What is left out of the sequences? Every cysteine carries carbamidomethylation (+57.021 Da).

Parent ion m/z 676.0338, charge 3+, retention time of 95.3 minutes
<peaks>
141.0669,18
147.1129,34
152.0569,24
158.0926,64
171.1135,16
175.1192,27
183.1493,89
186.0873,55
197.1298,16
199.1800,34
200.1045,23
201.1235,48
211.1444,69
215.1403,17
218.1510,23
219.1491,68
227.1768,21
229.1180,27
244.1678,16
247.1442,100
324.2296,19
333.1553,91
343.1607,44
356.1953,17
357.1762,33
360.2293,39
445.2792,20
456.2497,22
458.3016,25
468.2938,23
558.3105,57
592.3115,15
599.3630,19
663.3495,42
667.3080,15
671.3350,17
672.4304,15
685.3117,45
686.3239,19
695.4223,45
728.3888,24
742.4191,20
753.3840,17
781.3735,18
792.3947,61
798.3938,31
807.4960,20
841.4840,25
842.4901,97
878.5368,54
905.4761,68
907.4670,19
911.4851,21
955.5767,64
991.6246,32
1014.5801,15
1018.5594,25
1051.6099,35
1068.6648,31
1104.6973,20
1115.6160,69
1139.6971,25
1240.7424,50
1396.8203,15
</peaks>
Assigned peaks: {"y1": 147.1129, "y2": 218.1510, "y4": 445.2792, "y5": 592.3115, "y6": 663.3495, "y7": 792.3947, "y8": 905.4761, "y9": 1018.5594, "y10": 1115.6160, "y10++": 558.3105, "b2": 229.1180, "b3": 357.1762, "b4": 456.2497, "b6": 685.3117, "b7": 798.3938, "b8": 911.4851, "y7-CH4SO": 728.3888, "y8-CH4SO": 841.4840, "y10-CH4SO": 1051.6099, "b6-H2O": 667.3080, "b7-NH3": 781.3735, "a2": 201.1235, "internal LIP": 324.2296, "internal DQV": 343.1607}
Call: IDQVNDLIPLLEAM(ox)VQAK (confidence 99%)
PTMs: oxidation on M14
Elemental formula: C89H152N22O29S
Error: -1.0 ppm
Share of listed intensity explained: 36%
Protein: Chaperonin cpn60 (CPN, D7FM88)
Organism: Ectocarpus siliculosus
Residues whose order the peaks leave open: I1-D2, N5-D6, V15-Q16

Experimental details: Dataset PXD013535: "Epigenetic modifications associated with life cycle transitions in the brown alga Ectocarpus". This one is from Ectocarpus siliculosus. Recorded for this sample: strain: Ec32; material: histones from isolated nuclei; extract: acid-extracted histones, SDS-PAGE gel band, protease digest. Proteolysis was carried out with trypsin. Measured on Q Exactive HF-X (HCD).